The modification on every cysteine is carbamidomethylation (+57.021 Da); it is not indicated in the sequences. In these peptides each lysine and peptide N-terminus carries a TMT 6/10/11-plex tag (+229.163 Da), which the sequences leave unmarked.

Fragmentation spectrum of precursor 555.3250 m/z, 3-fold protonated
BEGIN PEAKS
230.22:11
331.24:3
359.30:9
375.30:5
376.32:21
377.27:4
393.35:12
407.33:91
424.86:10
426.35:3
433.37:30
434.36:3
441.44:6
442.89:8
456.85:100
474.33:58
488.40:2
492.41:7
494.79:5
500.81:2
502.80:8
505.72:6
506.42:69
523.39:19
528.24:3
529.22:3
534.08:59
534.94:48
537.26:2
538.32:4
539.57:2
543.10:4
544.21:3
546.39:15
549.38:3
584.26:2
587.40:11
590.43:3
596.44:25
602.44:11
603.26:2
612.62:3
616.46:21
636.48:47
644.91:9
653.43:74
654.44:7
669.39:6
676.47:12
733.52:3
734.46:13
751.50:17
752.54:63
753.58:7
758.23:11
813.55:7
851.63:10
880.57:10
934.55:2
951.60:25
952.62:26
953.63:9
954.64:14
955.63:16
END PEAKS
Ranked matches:
1) M(+15.99)LSVHVVGYGK, probability 0.99
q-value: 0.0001 | Protein match: Nardilysin (NRDC, O43847) | Organism: Homo sapiens | Order taken from the database: M1-V4
Marked peaks: 359.30 [y1-NH3] | 376.32 [y1] | 407.33 [b5++] | 426.35 [y6++] | 433.37 [y2] | 434.36 [y2 iso1] | 456.85 [b6++] | 494.79 [y7++] | 506.42 [b7++] | 596.44 [y3] | 616.46 [b9++] | 653.43 [y4] | 654.44 [y4 iso1] | 676.47 [b4] | 752.54 [y5] | 753.58 [y5 iso1] | 813.55 [b5] | 851.63 [y6]

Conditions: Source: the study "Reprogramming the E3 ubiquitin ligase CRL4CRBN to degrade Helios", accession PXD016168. Sample origin: Homo sapiens. Recorded for this sample: run type: fraction series; strain: Jurkat; material: cells; health: T-cell acute lymphoblastic leukemia cell line; time: 4 hours; tmt channels: vehicle (DMSO) x3, ALV1 1 µM, ALV2 1 µM; fraction: 14. Digestion of the proteins employed trypsin. Mass spectrometer Orbitrap Fusion Lumos, fragmentation CID. Fragment tolerance: 0.5 m/z.